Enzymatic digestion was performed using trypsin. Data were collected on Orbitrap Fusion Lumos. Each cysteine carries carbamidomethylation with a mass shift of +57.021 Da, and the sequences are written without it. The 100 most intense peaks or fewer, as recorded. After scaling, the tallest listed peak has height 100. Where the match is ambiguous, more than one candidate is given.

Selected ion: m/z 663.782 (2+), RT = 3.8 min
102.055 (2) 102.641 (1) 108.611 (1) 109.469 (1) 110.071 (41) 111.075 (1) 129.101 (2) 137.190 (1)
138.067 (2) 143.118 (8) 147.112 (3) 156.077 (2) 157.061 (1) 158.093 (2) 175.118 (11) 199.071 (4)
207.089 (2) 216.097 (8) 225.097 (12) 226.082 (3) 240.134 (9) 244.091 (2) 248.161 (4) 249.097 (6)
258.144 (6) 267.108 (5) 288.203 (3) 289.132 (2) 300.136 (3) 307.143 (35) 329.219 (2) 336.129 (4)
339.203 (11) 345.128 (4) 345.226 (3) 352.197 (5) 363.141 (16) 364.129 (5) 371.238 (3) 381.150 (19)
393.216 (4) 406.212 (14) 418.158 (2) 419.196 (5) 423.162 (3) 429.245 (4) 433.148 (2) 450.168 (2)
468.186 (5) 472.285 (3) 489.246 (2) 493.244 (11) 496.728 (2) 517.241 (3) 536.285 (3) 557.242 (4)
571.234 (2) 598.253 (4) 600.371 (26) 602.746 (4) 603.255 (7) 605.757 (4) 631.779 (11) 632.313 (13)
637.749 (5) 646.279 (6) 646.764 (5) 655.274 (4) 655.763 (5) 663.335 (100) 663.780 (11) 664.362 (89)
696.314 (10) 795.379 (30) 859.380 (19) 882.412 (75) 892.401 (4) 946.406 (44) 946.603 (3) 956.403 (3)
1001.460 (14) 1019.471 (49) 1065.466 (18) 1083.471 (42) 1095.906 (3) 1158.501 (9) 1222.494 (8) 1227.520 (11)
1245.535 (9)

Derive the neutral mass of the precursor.
The expression (m/z − 1.00728) × 2 evaluates to 1325.549 Da.

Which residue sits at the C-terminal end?
R, that is, arginine.

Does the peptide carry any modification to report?
Yes. Modification(s): oxidation on M8.

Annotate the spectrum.
y1 +R	175.12
y2 +I	288.20
y4 +TM(ox)	536.29
y5 +C	696.31
y6 +Y	859.38
y7 +S	946.41
y8 +H	1083.47
b2 +NE	244.09
b3 +H	381.15
b4 +S	468.19
y1-NH3	158.09
y3-CH4SO	371.24
y4-CH4SO	472.29
y5-CH4SO	632.31
y6-CH4SO	795.38
y7-CH4SO	882.41
y8-CH4SO	1019.47
y8-H2O	1065.47
y9-NH3^2	598.25
b2-H2O	226.08
b3-H2O	363.14
b3-NH3	364.13
b4-H2O	450.17
a2	216.10
precursor-CH4SO^2	631.78
precursor-NH3^2	655.27
precursor^2	663.78
E immonium	102.06
H immonium	110.07
H immonium 13C	111.08

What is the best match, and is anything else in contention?
1) NEHSYCTM(ox)IR (confidence 0.99)

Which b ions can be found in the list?
b2, b3 and b4.

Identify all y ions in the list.
y1, y2, y4, y5, y6, y7 and y8.

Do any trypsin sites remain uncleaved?
No, none.

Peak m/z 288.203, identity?
mz=288.203; ion=y2; description=the last 2 residues (IR), charge 1+